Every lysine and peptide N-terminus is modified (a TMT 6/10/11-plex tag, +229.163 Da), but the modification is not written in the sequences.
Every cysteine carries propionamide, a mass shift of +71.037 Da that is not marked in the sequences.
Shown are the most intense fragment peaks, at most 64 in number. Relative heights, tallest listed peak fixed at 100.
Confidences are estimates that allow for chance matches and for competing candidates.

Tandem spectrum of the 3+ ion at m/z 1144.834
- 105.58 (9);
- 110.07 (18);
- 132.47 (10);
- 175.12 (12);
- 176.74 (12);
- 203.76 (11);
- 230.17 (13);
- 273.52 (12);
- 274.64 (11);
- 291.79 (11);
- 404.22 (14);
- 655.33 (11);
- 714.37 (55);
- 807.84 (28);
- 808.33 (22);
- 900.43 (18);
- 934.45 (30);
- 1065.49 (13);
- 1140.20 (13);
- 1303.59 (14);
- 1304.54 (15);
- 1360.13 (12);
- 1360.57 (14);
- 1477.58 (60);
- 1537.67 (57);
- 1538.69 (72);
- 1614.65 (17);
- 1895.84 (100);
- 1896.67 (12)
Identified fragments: 175.12: y(1), 714.37: y(5), 900.43: y(7), 1477.58: y(11), 1614.65: y(12), 807.84: y(12)++, 1895.84: y(15), 404.22: b(1), 934.45: b(6), 1537.67: b(11), 1065.49: b(16)++, 110.07: immonium H, 230.17: intact tag
Peptide call: CACGLDQSCVDPALHCNCDADQPQWR
P(correct): 0.90
PTMs: only the fixed ones; Elemental formula: C137[13C]4H219N42[15N]O47S5; Monoisotopic mass: 3431.4777 Da; Matched intensity: 62%; Cleavages seen: 9 of 25; Source protein: Contactin-associated protein 1 (Cntnap1, O54991); Protein positions: 716-741; Order not fixed by the main ion series: A2-D6, Q7-D11, P12-L14, N17-D19, A20-D21, Q22-W25

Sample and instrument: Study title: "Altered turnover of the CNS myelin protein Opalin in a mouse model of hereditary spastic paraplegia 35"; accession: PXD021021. Source organism: Mus musculus. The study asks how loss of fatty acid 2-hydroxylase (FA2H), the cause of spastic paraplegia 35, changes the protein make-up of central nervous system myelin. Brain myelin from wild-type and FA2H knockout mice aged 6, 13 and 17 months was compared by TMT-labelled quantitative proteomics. Conditions of this sample: material: brain myelin; mixed conditions: wild type and FA2H knockout at 6, 13 and 17 months. For digestion, trypsin was used. Spectra were acquired on LTQ Orbitrap Velos. Fragments with a clear isotope pattern were recalculated as singly charged ions.